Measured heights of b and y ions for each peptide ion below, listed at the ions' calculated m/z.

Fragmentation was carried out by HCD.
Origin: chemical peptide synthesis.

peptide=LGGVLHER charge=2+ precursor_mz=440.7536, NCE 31
171.113 | 12 [b2]
175.119 | 19 [y1]
228.134 | 15 [b3]
277.656 | 8 [y4++]
304.162 | 9 [y2]
327.203 | 11 [b4]
355.701 | 20 [y6++]
384.212 | 38 [y7++]
440.287 | 91 [b5]
441.220 | 100 [y3]
554.305 | 38 [y4]
577.346 | 2 [b6]
653.373 | 4 [y5]
706.388 | 2 [b7]
710.394 | 16 [y6]
767.416 | 48 [y7]

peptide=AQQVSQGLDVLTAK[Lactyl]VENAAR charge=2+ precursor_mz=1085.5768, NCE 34
175.119 | 38 [y1]
200.103 | 68 [b2]
246.156 | 11 [y2]
317.193 | 12 [y3]
328.162 | 100 [b3]
427.230 | 27 [b4]
431.236 | 31 [y4]
514.262 | 7 [b5]
560.279 | 29 [y5]
642.321 | 7 [b6]
659.347 | 34 [y6]
699.342 | 5 [b7]
812.426 | 4 [b8]
859.463 | 43 [y7]
930.500 | 41 [y8]
1031.548 | 80 [y9]
1144.632 | 85 [y10]
1243.700 | 57 [y11]
1358.727 | 79 [y12]
1471.812 | 17 [y13]
1511.806 | 4 [b14]
1528.833 | 91 [y14]
1656.891 | 21 [y15]
1743.924 | 68 [y16]
1842.992 | 10 [y17]

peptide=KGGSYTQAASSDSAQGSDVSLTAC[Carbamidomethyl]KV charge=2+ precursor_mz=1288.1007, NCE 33
246.181 | 75 [y2]
406.212 | 100 [y3]
594.288 | 40 [b6]
778.413 | 48 [y7]
864.421 | 62 [b9]
1153.512 | 61 [b12]

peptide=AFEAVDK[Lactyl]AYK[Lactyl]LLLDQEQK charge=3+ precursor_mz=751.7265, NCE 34
147.113 | 35 [y1]
219.113 | 46 [b2]
275.171 | 24 [y2]
348.155 | 25 [b3]
404.214 | 11 [y3]
419.193 | 29 [b4]
518.261 | 8 [b5]
532.273 | 29 [y4]
633.288 | 7 [b6]
634.314 | 4 [b10++]
647.299 | 79 [y5]
760.384 | 100 [y6]
833.404 | 17 [b7]
873.468 | 81 [y7]
904.441 | 22 [b8]
986.552 | 73 [y8]
1067.504 | 25 [b9]
1186.668 | 19 [y9]
1267.620 | 12 [b10]
1349.731 | 16 [y10]
1420.768 | 13 [y11]

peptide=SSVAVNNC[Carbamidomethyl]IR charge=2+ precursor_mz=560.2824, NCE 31
175.071 | 27 [b2]
175.119 | 15 [y1]
274.140 | 35 [b3]
288.203 | 4 [y2]
338.663 | 1 [y5++]
345.177 | 28 [b4]
388.198 | 5 [y6++]
423.716 | 2 [y7++]
444.245 | 4 [b5]
448.234 | 8 [y3]
473.250 | 1 [y8++]
516.766 | 2 [y9++]
558.288 | 1 [b6]
562.277 | 16 [y4]
676.320 | 78 [y5]
775.388 | 64 [y6]
832.362 | 1 [b8]
846.425 | 100 [y7]
945.493 | 18 [y8]
1032.526 | 1 [y9]

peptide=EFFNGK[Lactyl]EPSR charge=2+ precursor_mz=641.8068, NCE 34
175.119 | 20 [y1]
262.151 | 5 [y2]
277.118 | 38 [b2]
344.685 | 3 [y5++]
359.204 | 100 [y3]
424.187 | 2 [b3]
488.246 | 50 [y4]
688.362 | 23 [y5]
745.384 | 81 [y6]

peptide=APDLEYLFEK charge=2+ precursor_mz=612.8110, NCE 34
147.113 | 36 [y1]
169.097 | 24 [b2]
276.155 | 22 [y2]
284.124 | 43 [b3]
397.208 | 5 [b4]
423.224 | 50 [y3]
526.251 | 5 [b5]
536.308 | 24 [y4]
577.292 | 53 [y9++]
689.314 | 5 [b6]
699.371 | 55 [y5]
828.414 | 55 [y6]
941.498 | 63 [y7]
1056.525 | 100 [y8]
1153.578 | 11 [y9]

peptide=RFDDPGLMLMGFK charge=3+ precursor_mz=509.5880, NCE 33
147.113 | 52 [y1]
294.181 | 13 [y2]
351.203 | 35 [y3]
419.204 | 18 [b3]
482.243 | 33 [y4]
534.231 | 100 [b4]
595.327 | 39 [y5]
688.305 | 90 [b6]
726.368 | 44 [y6]
801.389 | 37 [b7]
839.452 | 15 [y7]
896.473 | 6 [y8]

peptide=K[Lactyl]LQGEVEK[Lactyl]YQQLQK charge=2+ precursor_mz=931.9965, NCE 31
147.113 | 60 [y1]
275.171 | 100 [y2]
314.207 | 61 [b2]
388.255 | 25 [y3]
442.266 | 31 [b3]
499.287 | 20 [b4]
516.314 | 25 [y4]
610.314 | 3 [b9++]
618.335 | 6 [y9++]
628.330 | 11 [b5]
644.373 | 29 [y5]
727.398 | 1 [b6]
738.372 | 3 [b11++]
775.396 | 3 [y12++]
807.436 | 34 [y6]
856.441 | 5 [b7]
858.944 | 3 [b13++]
1007.552 | 22 [y7]
1136.595 | 27 [y8]
1219.620 | 4 [b9]
1235.663 | 27 [y9]
1347.679 | 4 [b10]
1364.706 | 8 [y10]
1421.727 | 31 [y11]
1475.738 | 2 [b11]
1549.786 | 12 [y12]
1662.870 | 1 [y13]

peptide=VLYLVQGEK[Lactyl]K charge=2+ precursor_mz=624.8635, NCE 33
147.113 | 7 [y1]
213.160 | 71 [b2]
331.179 | 1 [y5++]
347.229 | 41 [y2]
376.223 | 49 [b3]
380.714 | 3 [y6++]
437.256 | 1 [y7++]
476.271 | 6 [y3]
489.307 | 11 [b4]
518.787 | 2 [y8++]
533.293 | 55 [y4]
588.376 | 1 [b5]
661.352 | 41 [y5]
760.420 | 94 [y6]
873.504 | 61 [y7]
1036.567 | 100 [y8]
1149.651 | 11 [y9]

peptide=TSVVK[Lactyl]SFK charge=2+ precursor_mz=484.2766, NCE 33
147.113 | 25 [y1]
189.087 | 39 [b2]
288.155 | 14 [b3]
294.181 | 15 [y2]
340.703 | 4 [y5++]
381.213 | 48 [y3]
387.224 | 11 [b4]
390.237 | 3 [y6++]
581.329 | 77 [y4]
674.372 | 2 [b6]
680.398 | 100 [y5]
779.466 | 76 [y6]
866.498 | 40 [y7]